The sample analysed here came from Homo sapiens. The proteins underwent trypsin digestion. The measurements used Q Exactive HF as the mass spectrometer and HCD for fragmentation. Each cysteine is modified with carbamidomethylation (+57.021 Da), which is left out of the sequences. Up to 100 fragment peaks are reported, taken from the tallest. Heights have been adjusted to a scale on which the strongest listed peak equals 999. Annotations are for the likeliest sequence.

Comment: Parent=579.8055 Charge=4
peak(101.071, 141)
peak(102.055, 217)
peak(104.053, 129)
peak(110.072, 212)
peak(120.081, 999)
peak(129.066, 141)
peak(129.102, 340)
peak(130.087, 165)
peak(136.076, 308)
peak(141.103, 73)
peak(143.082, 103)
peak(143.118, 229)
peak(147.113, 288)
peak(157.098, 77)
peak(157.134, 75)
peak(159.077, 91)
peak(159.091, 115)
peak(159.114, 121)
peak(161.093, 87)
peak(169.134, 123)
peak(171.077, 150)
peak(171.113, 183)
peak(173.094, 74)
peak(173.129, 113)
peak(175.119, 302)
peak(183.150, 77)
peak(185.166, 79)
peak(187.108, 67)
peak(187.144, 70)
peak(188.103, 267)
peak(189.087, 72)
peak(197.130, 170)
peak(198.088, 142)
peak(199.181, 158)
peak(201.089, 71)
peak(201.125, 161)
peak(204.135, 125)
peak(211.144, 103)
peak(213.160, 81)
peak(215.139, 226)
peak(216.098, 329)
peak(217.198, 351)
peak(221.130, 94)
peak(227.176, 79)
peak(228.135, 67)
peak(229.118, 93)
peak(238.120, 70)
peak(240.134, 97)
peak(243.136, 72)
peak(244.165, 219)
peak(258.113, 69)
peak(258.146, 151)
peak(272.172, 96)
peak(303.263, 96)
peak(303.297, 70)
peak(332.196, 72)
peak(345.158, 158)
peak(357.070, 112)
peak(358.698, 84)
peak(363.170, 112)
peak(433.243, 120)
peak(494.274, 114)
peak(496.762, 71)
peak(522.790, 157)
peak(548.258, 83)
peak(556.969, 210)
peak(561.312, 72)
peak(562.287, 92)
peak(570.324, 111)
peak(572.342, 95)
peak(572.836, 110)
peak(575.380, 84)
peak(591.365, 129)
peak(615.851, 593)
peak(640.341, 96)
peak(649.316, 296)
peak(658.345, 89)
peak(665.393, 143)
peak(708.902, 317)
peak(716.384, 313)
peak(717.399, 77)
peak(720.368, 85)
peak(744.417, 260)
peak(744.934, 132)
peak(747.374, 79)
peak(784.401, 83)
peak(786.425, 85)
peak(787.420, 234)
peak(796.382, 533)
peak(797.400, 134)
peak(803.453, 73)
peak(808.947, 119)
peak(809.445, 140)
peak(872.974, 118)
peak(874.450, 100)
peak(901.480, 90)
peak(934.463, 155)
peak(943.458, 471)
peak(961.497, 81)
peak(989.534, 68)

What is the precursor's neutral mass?
Mass (neutral) 2315.193 Da, computed as (m/z − 1.00728) × 4.

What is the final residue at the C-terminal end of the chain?
Arginine, symbol R.

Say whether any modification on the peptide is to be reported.
Modifications to report: none.

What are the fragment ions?
175.119 → y(1) +R
591.365 → y(5)
803.453 → y(7) +PD
572.342 → y(10)++ +ALR
615.851 → y(11)++ +S
665.393 → y(12)++ +V
708.902 → y(13)++ +S
744.417 → y(14)++ +A
808.947 → y(15)++ +E
872.974 → y(17)++ +GA
189.087 → b(2) +TS
786.425 → y(7)-NH3
171.077 → b(2)-H2O
258.113 → b(3)-H2O
797.400 → b(17)-NH3++
161.093 → a(2)
240.134 → internal ASV-H2O
258.146 → internal ASV
101.071 → Q immonium
102.055 → E immonium
120.081 → F immonium
809.445 → y(15)++ iso1

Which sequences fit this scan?
TSSPAQGAEASVSALRPDLGFVR (near certain)

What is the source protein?
Plasmolipin (PLLP, Q9Y342), residues 12 to 34.

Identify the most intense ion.
The signal at m/z 120.081 is annotated F immonium: the immonium ion of phenylalanine.

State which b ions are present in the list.
b2.